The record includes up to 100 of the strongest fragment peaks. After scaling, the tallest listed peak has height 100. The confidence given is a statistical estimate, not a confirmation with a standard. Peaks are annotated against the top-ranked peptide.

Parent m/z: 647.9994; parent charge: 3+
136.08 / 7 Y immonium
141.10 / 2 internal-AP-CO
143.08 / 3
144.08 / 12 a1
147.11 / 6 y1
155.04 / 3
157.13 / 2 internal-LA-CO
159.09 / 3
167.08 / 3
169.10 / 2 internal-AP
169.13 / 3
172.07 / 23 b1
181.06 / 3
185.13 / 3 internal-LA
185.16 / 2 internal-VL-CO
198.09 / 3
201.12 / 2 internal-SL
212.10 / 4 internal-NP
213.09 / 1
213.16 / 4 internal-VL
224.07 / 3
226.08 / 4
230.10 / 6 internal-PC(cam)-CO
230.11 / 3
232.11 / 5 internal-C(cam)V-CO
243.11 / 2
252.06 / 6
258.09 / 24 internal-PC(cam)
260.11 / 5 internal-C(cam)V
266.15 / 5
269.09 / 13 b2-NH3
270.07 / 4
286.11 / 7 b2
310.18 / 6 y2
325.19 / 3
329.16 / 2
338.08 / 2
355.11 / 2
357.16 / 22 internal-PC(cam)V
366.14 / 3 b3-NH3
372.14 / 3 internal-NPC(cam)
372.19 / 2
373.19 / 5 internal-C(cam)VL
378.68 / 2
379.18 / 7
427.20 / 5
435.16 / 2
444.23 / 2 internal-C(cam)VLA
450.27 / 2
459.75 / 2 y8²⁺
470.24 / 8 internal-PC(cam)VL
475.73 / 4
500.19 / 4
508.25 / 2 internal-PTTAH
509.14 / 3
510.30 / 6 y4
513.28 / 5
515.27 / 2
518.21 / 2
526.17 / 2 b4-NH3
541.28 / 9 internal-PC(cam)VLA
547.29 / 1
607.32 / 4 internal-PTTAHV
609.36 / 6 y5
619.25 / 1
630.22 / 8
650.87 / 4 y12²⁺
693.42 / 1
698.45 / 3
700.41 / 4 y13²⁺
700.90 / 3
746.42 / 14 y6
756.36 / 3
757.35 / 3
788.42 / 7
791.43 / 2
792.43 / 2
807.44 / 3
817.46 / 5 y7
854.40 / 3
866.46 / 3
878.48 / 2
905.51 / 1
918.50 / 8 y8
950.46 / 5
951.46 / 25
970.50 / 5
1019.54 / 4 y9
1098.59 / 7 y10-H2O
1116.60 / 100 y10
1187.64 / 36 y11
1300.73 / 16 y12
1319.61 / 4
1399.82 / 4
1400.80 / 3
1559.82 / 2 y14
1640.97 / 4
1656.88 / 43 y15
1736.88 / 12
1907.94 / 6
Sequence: (carb)-QNPC(cam)VLAPTTAHVSLYK (confidence 0.85)
Modifications: carbamylation on the N-terminus and carbamidomethylation on C4; Calculated monoisotopic mass: 1940.9778 Da; Precursor mass error: -0.8 ppm; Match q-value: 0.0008; Precursor neutral mass: 1940.976 Da; Stretches of unproven order: S14-L15

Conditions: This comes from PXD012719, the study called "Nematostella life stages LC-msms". Organism(s): Nematostella vectensis. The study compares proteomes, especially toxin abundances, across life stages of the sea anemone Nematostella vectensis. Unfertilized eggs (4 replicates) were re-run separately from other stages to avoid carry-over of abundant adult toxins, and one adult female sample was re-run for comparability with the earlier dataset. Proteolysis was carried out with trypsin. Recorded on Q Exactive. These are deconvoluted peaks, so an ion of higher charge, the precursor included, can appear at its 1+ m/z.